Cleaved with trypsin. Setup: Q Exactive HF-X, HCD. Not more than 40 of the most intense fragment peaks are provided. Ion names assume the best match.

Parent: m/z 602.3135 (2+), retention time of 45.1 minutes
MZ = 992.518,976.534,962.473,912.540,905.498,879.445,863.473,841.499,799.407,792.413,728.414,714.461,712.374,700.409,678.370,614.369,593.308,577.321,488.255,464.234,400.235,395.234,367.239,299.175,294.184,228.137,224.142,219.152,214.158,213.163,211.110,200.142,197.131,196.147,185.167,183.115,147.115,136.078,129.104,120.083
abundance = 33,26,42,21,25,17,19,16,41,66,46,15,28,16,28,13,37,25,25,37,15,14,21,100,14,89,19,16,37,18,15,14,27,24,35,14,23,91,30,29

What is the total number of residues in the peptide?
The peptide is 10 residues long.

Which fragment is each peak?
{"y1 +K": 147.115, "y2 +F": 294.184, "y3 +T": 395.234, "y6 +GPY": 712.374, "y7 +S": 799.407, "y8 +Y": 962.473, "y1-H2O": 129.104, "b2-H2O": 224.142, "a2": 214.158, "prec-H2O^2+": 593.308, "immonium F": 120.083, "immonium Y": 136.078}

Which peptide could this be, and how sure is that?
- QLYSGPYTFK [99%]
Another precursor seems to contribute: LNALNTIAM(ox)AR (2+, m/z 602.34): b2 228.137, b3 299.175, y4 464.234, y5 577.321, y6 678.370, y7 792.413, y8 905.498, y9 976.534